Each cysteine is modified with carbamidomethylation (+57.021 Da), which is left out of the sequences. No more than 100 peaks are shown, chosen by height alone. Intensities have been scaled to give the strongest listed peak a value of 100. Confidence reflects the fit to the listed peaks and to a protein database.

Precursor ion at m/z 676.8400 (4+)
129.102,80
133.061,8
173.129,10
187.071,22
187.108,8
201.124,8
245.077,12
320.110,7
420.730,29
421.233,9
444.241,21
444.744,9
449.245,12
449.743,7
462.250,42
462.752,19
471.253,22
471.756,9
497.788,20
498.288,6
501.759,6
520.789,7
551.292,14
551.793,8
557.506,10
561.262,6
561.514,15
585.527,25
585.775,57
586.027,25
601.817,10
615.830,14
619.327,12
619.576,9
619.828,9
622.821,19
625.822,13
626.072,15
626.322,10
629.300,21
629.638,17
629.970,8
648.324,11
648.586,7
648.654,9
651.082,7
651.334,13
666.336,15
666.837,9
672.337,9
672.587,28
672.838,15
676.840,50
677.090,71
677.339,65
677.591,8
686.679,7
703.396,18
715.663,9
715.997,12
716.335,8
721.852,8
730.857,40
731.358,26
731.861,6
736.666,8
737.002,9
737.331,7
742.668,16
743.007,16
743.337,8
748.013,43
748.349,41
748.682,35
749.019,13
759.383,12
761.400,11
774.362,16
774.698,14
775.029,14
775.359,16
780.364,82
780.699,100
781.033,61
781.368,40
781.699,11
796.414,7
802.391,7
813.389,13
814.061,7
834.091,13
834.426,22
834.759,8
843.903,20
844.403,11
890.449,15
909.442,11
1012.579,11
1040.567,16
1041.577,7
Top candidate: DDMRKLKDVTEEPEKEIKSLDEG
Reliability: confident
Mods: none
Formula: C113H190N30O44S
Theoretical neutral mass: 2703.3273 Da
Precursor error: +1.3 ppm
Explained intensity: 34%
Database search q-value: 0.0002
From protein: 26S proteasome regulatory subunit 7 (LOC113499378, A0A7E5W5Z7)
Protein's organism: Trichoplusia ni
Residues whose order the peaks leave open: M3-L6, P13-E14, K18-L20, E22-G23
Explained peaks:
| m/z | ion |
|---|---|
| 187.07 | y2-H2O |
| 320.11 | y3 |
| 444.24 | b7 2+ |
| 444.74 | b7 2+ iso1 |
| 501.76 | b8 2+ |
| 551.29 | b9 2+ |
| 551.79 | b9 2+ iso1 |
| 601.82 | b10 2+ |
| 619.33 | y21 4+ |
| 619.58 | y21 4+ iso1 |
| 619.83 | y21 4+ iso2 |
| 622.82 | y11 2+ |
| 648.32 | y6 |
| 666.34 | b11 2+ |
| 666.84 | b11 2+ iso1 |
| 672.34 | parent-H2O 4+ |
| 672.59 | parent-NH3 4+ |
| 672.84 | parent-NH3 4+ iso1 |
| 676.84 | parent 4+ |
| 677.09 | parent 4+ iso1 |
| 677.34 | parent 4+ iso2 |
| 677.59 | parent 4+ iso3 |
| 721.85 | b12-H2O 2+ |
| 730.86 | b12 2+ |
| 731.36 | b12 2+ iso1 |
| 731.86 | b12 2+ iso2 |
| 759.38 | b6 |
| 761.40 | y7 |
| 802.39 | y14 2+ |
| 834.09 | b21 3+ |
| 834.43 | b21 3+ iso1 |
| 834.76 | b21 3+ iso2 |
| 843.90 | b14 2+ |
| 844.40 | b14 2+ iso1 |
| 890.45 | y8 |
| 909.44 | y16 2+ |

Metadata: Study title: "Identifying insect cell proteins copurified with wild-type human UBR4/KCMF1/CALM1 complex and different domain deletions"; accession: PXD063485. organism=Trichoplusia ni. Recorded for this sample: strain: High Five cells; material: purified recombinant human UBR4/KCMF1/CALM1 complex with copurified insect proteins; extract: HisTrap affinity and size-exclusion purification. Enzyme: Asp-N. The peptide ions were fragmented by HCD; the mass spectrometer was Orbitrap Exploris 480.